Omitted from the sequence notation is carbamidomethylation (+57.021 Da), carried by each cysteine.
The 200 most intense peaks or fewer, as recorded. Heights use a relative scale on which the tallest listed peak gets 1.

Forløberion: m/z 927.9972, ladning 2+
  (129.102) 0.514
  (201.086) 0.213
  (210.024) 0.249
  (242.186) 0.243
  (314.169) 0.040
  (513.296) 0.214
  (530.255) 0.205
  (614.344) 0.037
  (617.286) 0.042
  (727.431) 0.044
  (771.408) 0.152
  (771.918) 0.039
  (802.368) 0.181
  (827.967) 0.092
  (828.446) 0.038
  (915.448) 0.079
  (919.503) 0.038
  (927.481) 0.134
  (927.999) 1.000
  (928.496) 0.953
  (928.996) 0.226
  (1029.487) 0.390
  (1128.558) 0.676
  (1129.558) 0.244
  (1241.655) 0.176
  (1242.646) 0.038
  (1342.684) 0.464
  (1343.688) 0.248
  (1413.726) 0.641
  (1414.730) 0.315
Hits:
  AELKATIVNLNASPEER, firm, 99%
Modified residues: none
Formula: C79H135N23O28
Calculated monoisotopic mass: 1853.9847 Da
Intensity explained: 87%
Observed mass: 1853.980 Da
Order not fixed by the main ion series: A1-E2, N11-A12, P14-R17
Peak assignments:
530.255: y4
617.286: y5 +S
802.368: y7 +NA
915.448: y8 +L
1029.487: y9 +N
1128.558: y10 +V
1241.655: y11 +I
1342.684: y12 +T
1413.726: y13 +A
771.408: y14(2+) +K
827.967: y15(2+) +L
201.086: b2 +AE
314.169: b3 +L
513.296: b5 +KA
614.344: b6 +T
727.431: b7 +I
927.999: precursor(2+)
242.186: internal LK
928.496: precursor(2+)+i
928.996: precursor(2+)+2i
1129.558: y10+i
1343.688: y12+i
1414.730: y13+i

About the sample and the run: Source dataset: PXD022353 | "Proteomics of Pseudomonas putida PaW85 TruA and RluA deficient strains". Organism: Pseudomonas putida KT2440. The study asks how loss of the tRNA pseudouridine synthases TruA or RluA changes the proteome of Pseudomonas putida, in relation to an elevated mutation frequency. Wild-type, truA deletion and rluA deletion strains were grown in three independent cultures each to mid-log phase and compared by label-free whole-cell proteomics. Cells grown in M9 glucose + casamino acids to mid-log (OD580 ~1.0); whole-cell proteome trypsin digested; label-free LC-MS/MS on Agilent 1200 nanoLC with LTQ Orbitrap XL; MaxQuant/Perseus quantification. Recorded for this sample: strain: PaW85 (KT2440 isogenic); material: whole cells; genotype: truA deletion; medium: M9 glucose + casamino acids; time: mid-log phase. Digestion enzyme: trypsin. Analysis was carried out on LTQ Orbitrap XL.